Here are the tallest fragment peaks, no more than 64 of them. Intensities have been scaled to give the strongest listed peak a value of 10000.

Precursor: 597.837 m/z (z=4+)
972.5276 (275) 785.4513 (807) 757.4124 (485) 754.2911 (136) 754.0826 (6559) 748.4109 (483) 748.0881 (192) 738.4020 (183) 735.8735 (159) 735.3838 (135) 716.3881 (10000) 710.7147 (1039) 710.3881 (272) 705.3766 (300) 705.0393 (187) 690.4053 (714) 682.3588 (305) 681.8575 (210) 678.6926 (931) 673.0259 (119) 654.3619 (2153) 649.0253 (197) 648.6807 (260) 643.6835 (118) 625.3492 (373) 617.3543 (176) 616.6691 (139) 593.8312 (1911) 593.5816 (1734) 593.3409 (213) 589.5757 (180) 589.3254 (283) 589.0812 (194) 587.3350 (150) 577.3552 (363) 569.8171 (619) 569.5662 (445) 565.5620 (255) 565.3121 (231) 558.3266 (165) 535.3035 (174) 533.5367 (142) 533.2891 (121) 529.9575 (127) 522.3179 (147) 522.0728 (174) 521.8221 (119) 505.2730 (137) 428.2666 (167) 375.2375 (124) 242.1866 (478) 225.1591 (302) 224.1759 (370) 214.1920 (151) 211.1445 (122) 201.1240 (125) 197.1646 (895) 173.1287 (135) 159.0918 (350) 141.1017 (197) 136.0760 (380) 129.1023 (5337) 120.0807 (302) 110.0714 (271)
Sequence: KLWSNSHRPELVRPALERSL [99%]
Modifications: none | Formula: C106H174N34O29 | Calculated monoisotopic mass: 2387.3186 Da | Bond coverage: 10 of 19 | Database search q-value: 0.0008 | Protein: Aldo-keto reductase family 1 member C2 (AKR1C2, P52895) | Measured neutral mass: 2387.319 Da | Residues whose order the peaks leave open: H7-R8, P9-E10, L11-R13, P14-E17, R18-L20
Fragment matches:
mz,ion
110.0714,immonium H
159.0918,immonium W
201.1240,y(2)-H2O
214.1920,a(2)
224.1759,b(2)-H2O
225.1591,b(2)-NH3
242.1866,b(2)
375.2375,y(3)
428.2666,b(3)
505.2730,b(8)++
535.3035,b(13)+++
558.3266,y(14)+++
577.3552,y(10)++
587.3350,y(15)+++
593.3409,p-H2O++++
593.5816,p-NH3++++
593.8312,p-NH3++++ isotope
625.3492,y(16)+++
654.3619,y(17)+++
690.4053,y(12)++
716.3881,y(18)+++
754.0826,y(19)+++
785.4513,y(7)
972.5276,y(17)-NH3++

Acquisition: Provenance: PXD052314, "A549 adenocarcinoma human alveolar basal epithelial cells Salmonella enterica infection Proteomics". The study's record names Escherichia coli and Homo sapiens. Recorded for this sample: strain: A549; material: cells. The peptides under study were measured in the absence of a protease digestion step. Fragmentation: HCD; instrument: Orbitrap Exploris 480.